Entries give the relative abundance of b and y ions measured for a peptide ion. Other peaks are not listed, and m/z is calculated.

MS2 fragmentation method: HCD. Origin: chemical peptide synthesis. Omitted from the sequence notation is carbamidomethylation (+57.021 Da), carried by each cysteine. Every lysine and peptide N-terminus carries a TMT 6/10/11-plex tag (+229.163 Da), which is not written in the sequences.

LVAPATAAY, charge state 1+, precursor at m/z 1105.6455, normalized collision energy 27
343.254 1700 (b1)
425.203 100 (y4)
442.323 4399 (b2)
513.360 10000 (b3)
593.293 2200 (y6)
610.413 400 (b4)
664.330 1000 (y7)
681.450 2000 (b5)
763.398 200 (y8)
782.497 2800 (b6)
853.534 3701 (b7)
924.572 3799 (b8)

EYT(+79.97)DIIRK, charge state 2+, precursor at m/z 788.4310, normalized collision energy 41
359.213 7798 (b1)
376.276 10000 (y1)
379.776 3899 (y4^2)
437.290 1000 (y5^2)
522.276 2000 (b2)
532.377 800 (y2)
645.461 900 (y3)
758.545 6001 (y4)
873.572 1200 (y5)

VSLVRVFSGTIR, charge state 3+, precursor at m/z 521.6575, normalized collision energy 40
175.119 10000 (y1)
288.203 600 (y2)
329.239 1600 (b1)
389.251 200 (y3)
392.766 2800 (b5^2)
416.271 2800 (b2)
442.300 300 (b6^2)
446.272 1500 (y4)
468.275 300 (y8^2)
515.834 500 (b7^2)
517.809 300 (y9^2)
529.355 5601 (b3)
533.304 3301 (y5)
559.350 400 (b8^2)
574.351 500 (y10^2)
587.861 1700 (b9^2)
617.867 1400 (y11^2)
628.423 1300 (b4)
638.385 2900 (b10^2)
680.373 3000 (y6)
694.927 900 (b11^2)
779.441 1899 (y7)

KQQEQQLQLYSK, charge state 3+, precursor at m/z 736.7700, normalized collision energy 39
358.247 500 (b2^2)
376.276 5698 (y1)
422.276 1899 (b3^2)
463.308 7598 (y2)
486.798 5200 (b4^2)
550.827 7798 (b5^2)
587.428 1300 (b1)
614.856 10000 (b6^2)
626.371 7500 (y3)
671.398 4600 (b7^2)
715.487 800 (b2)
735.427 4299 (b8^2)
739.455 5098 (y4)
791.969 600 (b9^2)
867.514 2600 (y5)
972.588 700 (b4)
980.598 1200 (y6)
1100.646 1200 (b5)

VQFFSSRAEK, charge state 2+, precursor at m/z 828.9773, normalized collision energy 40
329.239 7207 (b1)
376.276 10000 (y1)
457.297 5146 (b2)
505.318 1030 (y2)
576.355 5000 (y3)
604.366 2942 (b3)
751.434 2500 (b4)
838.466 1617 (b5)
906.521 1030 (y6)
1053.589 1177 (y7)
1200.657 1912 (y8)
1328.716 2354 (y9)

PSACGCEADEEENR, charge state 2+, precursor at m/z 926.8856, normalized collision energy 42
175.119 6401 (y1)
289.162 8198 (y2)
327.223 200 (b1)
414.255 5400 (b2)
418.204 3601 (y3)
485.292 3401 (b3)
547.247 3799 (y4)
645.323 2800 (b4)
676.290 10000 (y5)
702.344 2300 (b5)
791.317 900 (y6)
862.354 3899 (y7)
991.417 2500 (b7)
1062.455 600 (b8)
1151.427 300 (y9)
1177.482 2100 (b9)
1208.448 800 (y10)
1306.524 600 (b10)
1368.479 300 (y11)
1435.567 300 (b11)
1439.516 300 (y12)
1526.548 300 (y13)
1678.652 300 (b13)

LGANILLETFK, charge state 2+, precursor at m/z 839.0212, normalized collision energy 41
343.254 3201 (b1)
376.276 3999 (y1)
400.276 3101 (b2)
471.313 3101 (b3)
523.344 2500 (y2)
585.356 10000 (b4)
624.392 3201 (y3)
698.440 5698 (b5)
753.434 2100 (y4)
811.524 4600 (b6)
866.518 2000 (y5)
924.608 1700 (b7)
979.603 1400 (y6)
1053.651 1400 (b8)
1092.687 400 (y7)
1154.698 400 (b9)
1206.729 300 (y8)
1277.767 100 (y9)
1334.788 500 (y10)

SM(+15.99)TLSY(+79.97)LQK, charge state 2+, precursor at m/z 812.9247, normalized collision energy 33
317.202 5000 (b1)
376.276 10000 (y1)
464.238 2600 (b2)
504.334 3799 (y2)
565.285 2400 (b3)
617.418 2700 (y3)
678.369 3501 (b4)
765.401 1700 (b5)
860.448 2000 (y4)
947.480 5098 (y5)
1008.431 800 (b6)
1060.564 3701 (y6)
1121.515 800 (b7)
1161.612 2300 (y7)
1249.574 1300 (b8)
1308.647 500 (y8)

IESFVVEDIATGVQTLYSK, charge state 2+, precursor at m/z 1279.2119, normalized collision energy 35
343.254 3589 (b1)
376.276 5127 (y1)
463.308 5386 (y2)
472.297 4871 (b2)
559.329 3589 (b3)
626.371 5386 (y3)
706.397 6924 (b4)
739.455 2307 (y4)
805.466 8975 (b5)
840.503 3076 (y5)
904.534 5386 (b6)
968.561 2820 (y6)
1033.577 2563 (b7)
1067.630 1025 (y7)
1124.651 2820 (y8)
1148.604 10000 (b8)
1225.699 2820 (y9)
1261.688 3589 (b9)
1296.736 3076 (y10)
1332.725 2563 (b10)
1409.820 2307 (y11)
1433.773 1025 (b11)
1490.794 769 (b12)
1524.847 1282 (y12)
1589.862 1025 (b13)
1653.890 1794 (y13)
1717.921 513 (b14)
1752.958 1025 (y14)
1852.026 513 (y15)

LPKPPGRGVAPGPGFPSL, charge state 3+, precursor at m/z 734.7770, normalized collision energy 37
132.102 300 (y1)
219.134 2900 (y2)
316.187 10000 (y3)
343.254 6201 (b1)
399.286 700 (b3^2)
440.307 100 (b2)
463.255 600 (y4)
602.900 300 (b7^2)
617.329 300 (y6)
631.411 100 (b8^2)
680.945 800 (b9^2)
716.464 2000 (b10^2)
764.990 300 (b11^2)
771.404 300 (y8)
793.501 3201 (b12^2)
797.565 1200 (b3)
842.027 200 (b13^2)
870.538 6499 (b14^2)
944.072 2700 (b15^2)
1405.759 300 (y15)
1431.920 200 (b10)

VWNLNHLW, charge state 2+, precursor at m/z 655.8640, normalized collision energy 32
205.097 500 (y1)
318.181 700 (y2)
329.239 500 (b1)
455.240 500 (y3)
497.277 9199 (b6^2)
515.318 400 (b2)
553.819 2100 (b7^2)
569.283 100 (y4)
629.361 1700 (b3)
742.445 2200 (b4)
856.488 10000 (b5)
982.489 100 (y7)
993.547 1100 (b6)

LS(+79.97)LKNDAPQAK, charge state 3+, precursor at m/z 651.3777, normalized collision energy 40
336.716 1400 (y4^2)
343.254 4900 (b1)
376.276 7300 (y1)
447.313 6499 (y2)
490.801 500 (b4^2)
510.253 300 (b2)
575.371 2500 (y3)
605.336 2300 (b6^2)
665.398 800 (y8^2)
672.424 10000 (y4)
721.940 1200 (y9^2)
743.461 7598 (y5)

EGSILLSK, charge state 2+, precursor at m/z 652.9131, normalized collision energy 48
359.213 3401 (b1)
376.276 2300 (y1)
416.234 2700 (b2)
445.300 200 (y6^2)
463.308 3401 (y2)
503.266 10000 (b3)
576.392 1700 (y3)
616.350 4800 (b4)
689.476 900 (y4)
729.434 2700 (b5)
802.560 100 (y5)
842.518 500 (b6)
946.613 200 (y7)